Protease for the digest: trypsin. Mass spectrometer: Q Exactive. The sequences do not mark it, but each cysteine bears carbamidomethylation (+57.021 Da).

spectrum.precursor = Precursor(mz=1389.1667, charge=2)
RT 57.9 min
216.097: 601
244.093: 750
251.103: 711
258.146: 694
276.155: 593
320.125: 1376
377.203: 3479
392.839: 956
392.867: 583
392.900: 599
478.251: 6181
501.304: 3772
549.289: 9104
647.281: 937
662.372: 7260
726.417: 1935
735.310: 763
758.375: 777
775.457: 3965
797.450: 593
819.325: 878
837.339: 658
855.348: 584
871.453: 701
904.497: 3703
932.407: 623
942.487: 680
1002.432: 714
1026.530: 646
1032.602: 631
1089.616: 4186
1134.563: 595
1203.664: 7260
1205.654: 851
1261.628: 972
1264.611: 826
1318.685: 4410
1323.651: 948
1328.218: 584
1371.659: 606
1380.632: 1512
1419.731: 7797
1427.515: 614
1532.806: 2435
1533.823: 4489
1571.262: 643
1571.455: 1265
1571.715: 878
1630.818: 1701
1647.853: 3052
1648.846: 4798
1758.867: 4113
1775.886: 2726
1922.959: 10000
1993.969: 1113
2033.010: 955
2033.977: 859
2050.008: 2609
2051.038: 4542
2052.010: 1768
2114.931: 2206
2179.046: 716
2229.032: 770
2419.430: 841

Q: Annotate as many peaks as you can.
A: 276.155 y2; 377.203 y3; 478.251 y4; 549.289 y5; 662.372 y6; 775.457 y7; 904.497 y8; 1032.602 y9; 1089.616 y10; 1203.664 y11; 1318.685 y12; 1419.731 y13; 1532.806 y14; 1647.853 y15; 1775.886 y16; 1922.959 y17; 2051.038 y19; 251.103 b2; 855.348 b9; 2229.032 b21; 258.146 y2-H2O; 1630.818 y15-NH3; 1758.867 y16-NH3; 2033.010 y19-H2O; 320.125 b3-H2O; 837.339 b9-H2O; 1380.632 precursor-NH3^2; 216.097 internal SQ; 244.093 internal QD; 1648.846 y15+i

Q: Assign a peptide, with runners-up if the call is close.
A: YSSSSSQGAFQDLTDNGKEILATTEK (confidence 99%)

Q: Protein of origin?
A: Exo-alpha-sialidase (TPHV1_130023, A0A0B7GVJ6, Treponema phagedenis), residues 36 to 61.

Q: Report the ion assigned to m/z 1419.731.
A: m/z 1419.731 is assigned as y13, that is, the last 13 residues (TDNGKEILATTEK), charge 1+.

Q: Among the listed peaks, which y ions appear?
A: y2, y3, y4, y5, y6, y7, y8, y9, y10, y11, y12, y13, y14, y15, y16, y17 and y19.

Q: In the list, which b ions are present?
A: b2, b9 and b21.